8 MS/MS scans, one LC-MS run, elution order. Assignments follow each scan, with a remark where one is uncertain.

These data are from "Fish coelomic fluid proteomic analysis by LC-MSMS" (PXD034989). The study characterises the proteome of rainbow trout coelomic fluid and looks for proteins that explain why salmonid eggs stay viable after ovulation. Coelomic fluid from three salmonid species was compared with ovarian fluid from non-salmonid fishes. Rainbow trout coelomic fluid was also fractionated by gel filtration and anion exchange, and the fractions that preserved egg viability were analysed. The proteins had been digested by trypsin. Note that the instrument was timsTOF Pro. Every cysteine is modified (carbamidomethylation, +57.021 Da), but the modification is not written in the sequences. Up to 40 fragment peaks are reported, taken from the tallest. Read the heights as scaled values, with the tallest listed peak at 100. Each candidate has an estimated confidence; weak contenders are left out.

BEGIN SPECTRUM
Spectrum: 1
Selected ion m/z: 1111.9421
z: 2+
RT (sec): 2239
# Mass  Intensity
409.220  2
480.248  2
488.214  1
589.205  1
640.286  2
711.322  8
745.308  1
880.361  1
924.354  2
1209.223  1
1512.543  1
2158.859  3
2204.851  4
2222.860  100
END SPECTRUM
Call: LCVDEQCQCM(ox)TAACAAYR - 0.90
Theoretical neutral mass: 2221.8683 Da
Bonds covered: 6 of 17
Neutral mass: 2221.870 Da
Order not shown by the fragments: L1-D4, E5-Q6, C7-A12, A16-R18
Peak identities: 409.220 is y3, 480.248 is y4, 488.214 is b4, 640.286 is y5, 711.322 is y6, 745.308 is b6, 1512.543 is b12, 2222.860 is parent

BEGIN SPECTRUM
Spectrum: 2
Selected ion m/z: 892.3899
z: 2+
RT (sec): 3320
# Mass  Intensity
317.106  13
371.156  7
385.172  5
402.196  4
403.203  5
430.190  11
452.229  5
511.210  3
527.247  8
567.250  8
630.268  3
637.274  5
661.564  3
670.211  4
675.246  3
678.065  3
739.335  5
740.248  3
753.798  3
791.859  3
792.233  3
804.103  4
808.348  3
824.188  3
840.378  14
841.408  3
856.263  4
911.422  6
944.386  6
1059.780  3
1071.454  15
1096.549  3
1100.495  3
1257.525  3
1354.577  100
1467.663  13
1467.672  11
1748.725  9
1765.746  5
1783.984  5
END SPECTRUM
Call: SDNLPWCATTADYNR - 0.99
Theoretical neutral mass: 1782.7631 Da
Bonds covered: 9 of 14
Neutral mass: 1782.765 Da
Order not shown by the fragments: S1-N3, T10-A11, Y13-R15
Peak identities: 317.106 is b3, 402.196 is a4, 430.190 is b4, 452.229 is y3, 527.247 is b5, 567.250 is y4, 739.335 is y6, 840.378 is y7, 911.422 is y8, 944.386 is b8, 1071.454 is y9, 1257.525 is y10, 1354.577 is y11, 1467.672 is y12

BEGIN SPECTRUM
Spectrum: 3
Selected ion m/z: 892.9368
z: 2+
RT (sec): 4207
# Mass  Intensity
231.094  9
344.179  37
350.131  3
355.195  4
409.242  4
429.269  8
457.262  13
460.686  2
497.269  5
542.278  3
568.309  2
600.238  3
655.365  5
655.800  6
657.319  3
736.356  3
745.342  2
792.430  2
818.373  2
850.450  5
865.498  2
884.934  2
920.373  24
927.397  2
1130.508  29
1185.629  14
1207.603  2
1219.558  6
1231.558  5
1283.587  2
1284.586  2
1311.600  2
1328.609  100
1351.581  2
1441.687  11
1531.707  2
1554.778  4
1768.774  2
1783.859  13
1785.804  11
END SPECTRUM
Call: TELIPTPLPGNCDTEK - 0.90
Theoretical neutral mass: 1783.8662 Da
Bonds covered: 6 of 15
Neutral mass: 1783.859 Da
Order not shown by the fragments: T1-E2, P7-L8, P9-K16
Peak identities: 231.094 is b2, 344.179 is b3, 409.242 is internal-IPTP, 429.269 is a4, 457.262 is b4, 460.686 is y8++, 655.365 is b6, 655.800 is y12-H2O++, 865.498 is b8, 920.373 is y8, 1130.508 is y10, 1231.558 is y11, 1328.609 is y12, 1441.687 is y13, 1554.778 is y14

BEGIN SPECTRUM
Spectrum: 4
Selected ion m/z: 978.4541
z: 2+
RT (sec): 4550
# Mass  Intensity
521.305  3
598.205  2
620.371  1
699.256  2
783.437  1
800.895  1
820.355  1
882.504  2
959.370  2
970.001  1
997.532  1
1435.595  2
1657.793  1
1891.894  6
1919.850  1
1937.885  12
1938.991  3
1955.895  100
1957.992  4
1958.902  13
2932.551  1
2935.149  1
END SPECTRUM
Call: DHTDETM(ox)LDVYVFGIGK - 0.90
Theoretical neutral mass: 1954.8982 Da
Bonds covered: 8 of 16
Neutral mass: 1954.894 Da
Order not shown by the fragments: D1-E5, M7-L8, F13-G14, I15-K17
Peak identities: 521.305 is y5, 598.205 is b5, 620.371 is y6, 699.256 is b6, 783.437 is y7, 820.355 is b14++, 882.504 is y8, 959.370 is b8, 997.532 is y9, 1435.595 is b12, 1955.895 is parent

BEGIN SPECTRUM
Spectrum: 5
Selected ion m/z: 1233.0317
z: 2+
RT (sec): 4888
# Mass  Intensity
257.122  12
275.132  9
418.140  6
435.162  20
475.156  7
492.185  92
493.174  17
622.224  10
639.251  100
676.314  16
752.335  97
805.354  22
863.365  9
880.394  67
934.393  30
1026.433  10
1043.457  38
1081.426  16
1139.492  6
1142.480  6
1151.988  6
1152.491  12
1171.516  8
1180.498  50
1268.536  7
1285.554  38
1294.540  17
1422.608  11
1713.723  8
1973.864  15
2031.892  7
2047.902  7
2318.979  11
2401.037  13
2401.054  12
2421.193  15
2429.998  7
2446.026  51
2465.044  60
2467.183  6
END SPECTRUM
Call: ITCLGMEEM(ox)VNQYQLFGCQQ - 0.99
Theoretical neutral mass: 2464.0531 Da
Bonds covered: 14 of 19
Neutral mass: 2464.049 Da
Order not shown by the fragments: I1-M6
Peak identities: 257.122 is y2-H2O, 275.132 is y2, 418.140 is y3-NH3, 435.162 is y3, 475.156 is y4-NH3, 492.185 is y4, 622.224 is y5-NH3, 639.251 is y5, 676.314 is b6, 752.335 is y6, 805.354 is b7, 863.365 is y7-NH3, 880.394 is y7, 934.393 is b8, 1026.433 is y8-NH3, 1043.457 is y8, 1081.426 is b9, 1171.516 is y9, 1180.498 is b10, 1268.536 is y10-NH3, 1285.554 is y10, 1294.540 is b11, 1422.608 is b12, 1713.723 is b14, 1973.864 is b16, 2318.979 is b19, 2465.044 is parent

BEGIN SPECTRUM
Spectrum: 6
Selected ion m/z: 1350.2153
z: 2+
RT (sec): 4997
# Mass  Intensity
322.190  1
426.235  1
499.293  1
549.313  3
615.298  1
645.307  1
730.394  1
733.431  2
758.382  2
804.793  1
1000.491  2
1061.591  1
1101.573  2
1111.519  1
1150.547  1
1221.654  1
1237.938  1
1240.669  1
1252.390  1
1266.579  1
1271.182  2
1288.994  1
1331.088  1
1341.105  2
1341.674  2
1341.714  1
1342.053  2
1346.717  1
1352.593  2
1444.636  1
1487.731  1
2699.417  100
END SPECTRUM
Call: SAVIQCVNQPAASLTVQQAAIQVFR - 0.90
Theoretical neutral mass: 2698.4225 Da
Bonds covered: 8 of 24
Neutral mass: 2698.416 Da
Order not shown by the fragments: S1-A2, I4-Q5, C6-V7, N8-Q9, P10-A19, A20-I21, Q22-V23, F24-R25
Peak identities: 322.190 is y2, 499.293 is b5, 549.313 is y4, 730.394 is a7, 733.431 is y6, 758.382 is b7, 1000.491 is b9, 1150.547 is b11-H2O, 1221.654 is y22++, 1271.182 is y23++, 1341.714 is parent-NH3++, 2699.417 is parent

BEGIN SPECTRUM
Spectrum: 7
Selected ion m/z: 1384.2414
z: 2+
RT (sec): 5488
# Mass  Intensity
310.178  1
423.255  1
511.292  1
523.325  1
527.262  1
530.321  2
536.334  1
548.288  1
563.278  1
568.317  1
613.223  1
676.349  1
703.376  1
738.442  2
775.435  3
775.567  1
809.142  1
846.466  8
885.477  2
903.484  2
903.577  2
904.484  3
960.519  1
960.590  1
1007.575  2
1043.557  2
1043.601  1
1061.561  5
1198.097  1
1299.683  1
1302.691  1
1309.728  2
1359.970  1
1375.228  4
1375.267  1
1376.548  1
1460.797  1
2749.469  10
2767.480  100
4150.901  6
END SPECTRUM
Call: VAFSASLVAGGTPVTTGPFPTATTLIYK - 0.90
Theoretical neutral mass: 2766.4844 Da
Bonds covered: 11 of 27
Neutral mass: 2766.468 Da
Order not shown by the fragments: V1-S6, L7-V8, P13-F19, P20-A22, Y27-K28
Peak identities: 310.178 is y2, 423.255 is y3, 536.334 is y4, 563.278 is b6, 738.442 is y6, 775.435 is b8, 846.466 is b9, 885.477 is b10-H2O, 903.484 is b10, 904.484 is y17++, 960.519 is b11, 1007.575 is y9, 1043.557 is b12-H2O, 1061.561 is b12, 1375.228 is parent-H2O++, 2767.480 is parent

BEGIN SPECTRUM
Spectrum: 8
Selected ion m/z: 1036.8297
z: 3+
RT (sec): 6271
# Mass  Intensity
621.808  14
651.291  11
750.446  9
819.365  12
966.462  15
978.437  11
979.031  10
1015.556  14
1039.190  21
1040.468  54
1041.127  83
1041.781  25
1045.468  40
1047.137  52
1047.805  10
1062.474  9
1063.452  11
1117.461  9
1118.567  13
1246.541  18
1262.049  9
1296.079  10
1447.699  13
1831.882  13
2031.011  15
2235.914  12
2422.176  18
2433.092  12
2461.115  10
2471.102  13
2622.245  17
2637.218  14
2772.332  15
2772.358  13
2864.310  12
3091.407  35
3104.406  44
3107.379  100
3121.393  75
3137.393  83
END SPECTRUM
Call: EEDISIQYTVVGEAQGFM(ox)DVMYLVLSR - 0.40; alternatively EEDISIQYTVVGEAQGFMDVM(ox)YLVLSR - 0.20
Neutral mass: 3107.467 Da
Peak identities for the leading candidate: 621.808 is y10++, 750.446 is y6, 978.437 is b8, 1062.474 is b9-NH3, 1831.882 is y16, 2422.176 is y21, 2622.245 is y23